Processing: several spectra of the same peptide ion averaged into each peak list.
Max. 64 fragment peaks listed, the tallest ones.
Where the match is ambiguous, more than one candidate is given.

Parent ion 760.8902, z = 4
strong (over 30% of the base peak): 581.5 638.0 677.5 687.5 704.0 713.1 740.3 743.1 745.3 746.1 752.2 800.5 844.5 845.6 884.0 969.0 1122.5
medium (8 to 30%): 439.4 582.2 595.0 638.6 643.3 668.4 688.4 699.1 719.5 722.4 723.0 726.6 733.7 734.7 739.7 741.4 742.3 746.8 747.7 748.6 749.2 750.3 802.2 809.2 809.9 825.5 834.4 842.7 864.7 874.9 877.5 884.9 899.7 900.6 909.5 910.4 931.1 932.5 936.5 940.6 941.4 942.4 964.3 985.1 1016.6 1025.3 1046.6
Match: HPIYTHFLSQEAQDVIGQVHPQTAPAR
Est. probability: 99%
Mods: none
Molecular formula: C136H206N40O40
Source protein: Arginine N-succinyltransferase (astA, P0AE37)
Position in protein: 210-236
Residues whose order the peaks leave open: H1-L8, S9-E11, Q18-V19, Q22-R27
Explained peaks:
- y6, 643.3
- y7 +P, 740.3
- y8 +H, 877.5
- y8 2+, 439.4
- y11 2+ +GQV, 581.5
- y12 2+ +I, 638.0
- y13 2+ +V, 687.5
- y14 2+ +D, 745.3
- y15 2+ +Q, 809.2
- y16 2+ +A, 844.5
- y19 2+ +SQE, 1016.6
- b11 2+, 677.5
- b12 2+ +A, 713.1
- b14 2+ +QD, 834.4
- b15 2+ +V, 884.0
- b16 2+ +I, 940.6
- b17 2+ +G, 969.0
- y7-H2O or b19 3+, 722.4
- y7 M+1, 741.4

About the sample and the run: The sample was obtained from Escherichia coli. The experiment used CID for fragmentation. Fragment m/z values are accurate only to about 0.5.